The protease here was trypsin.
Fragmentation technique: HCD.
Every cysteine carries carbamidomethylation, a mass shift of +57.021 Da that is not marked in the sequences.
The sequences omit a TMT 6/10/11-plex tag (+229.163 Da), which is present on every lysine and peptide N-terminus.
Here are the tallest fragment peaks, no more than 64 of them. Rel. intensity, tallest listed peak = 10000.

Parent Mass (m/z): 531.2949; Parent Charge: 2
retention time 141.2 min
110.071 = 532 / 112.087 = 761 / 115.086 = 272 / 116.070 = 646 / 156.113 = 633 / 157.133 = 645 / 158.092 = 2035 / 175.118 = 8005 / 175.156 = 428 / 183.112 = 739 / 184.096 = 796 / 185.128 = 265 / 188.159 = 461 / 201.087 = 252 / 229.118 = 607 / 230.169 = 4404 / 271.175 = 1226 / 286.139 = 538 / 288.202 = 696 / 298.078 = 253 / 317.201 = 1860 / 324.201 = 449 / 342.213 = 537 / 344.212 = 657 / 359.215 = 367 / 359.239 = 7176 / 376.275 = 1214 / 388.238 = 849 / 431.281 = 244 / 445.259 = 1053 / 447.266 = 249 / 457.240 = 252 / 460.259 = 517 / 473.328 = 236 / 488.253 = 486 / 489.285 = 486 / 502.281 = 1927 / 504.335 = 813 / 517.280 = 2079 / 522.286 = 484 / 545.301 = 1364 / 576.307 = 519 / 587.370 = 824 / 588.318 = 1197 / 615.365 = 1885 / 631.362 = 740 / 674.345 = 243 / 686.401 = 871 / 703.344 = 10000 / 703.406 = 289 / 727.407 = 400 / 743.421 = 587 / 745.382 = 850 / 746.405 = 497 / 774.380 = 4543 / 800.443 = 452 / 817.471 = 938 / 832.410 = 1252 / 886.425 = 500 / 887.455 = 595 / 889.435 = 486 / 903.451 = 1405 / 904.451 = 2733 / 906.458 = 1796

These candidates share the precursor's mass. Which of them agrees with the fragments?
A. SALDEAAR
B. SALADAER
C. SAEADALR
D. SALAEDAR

SAEADALR, labeled C. The b and y ions that match come to 6 for A, 6 for B, 12 for C and 6 for D.

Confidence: firm, 99%
Annotation:
175.12 y1
288.20 y2
359.24 y3
545.30 y5
674.35 y6
745.38 y7
317.20 b1
388.24 b2
517.28 b3
588.32 b4
703.34 b5
774.38 b6
158.09 y1-17
271.18 y2-17
342.21 y3-17
457.24 y4-17
489.29 a3
522.29 precursor-18(2+)
157.13 int(AL-28)
185.13 int(AL)
201.09 int(AE)
112.09 R-17 immonium
230.17 tag ion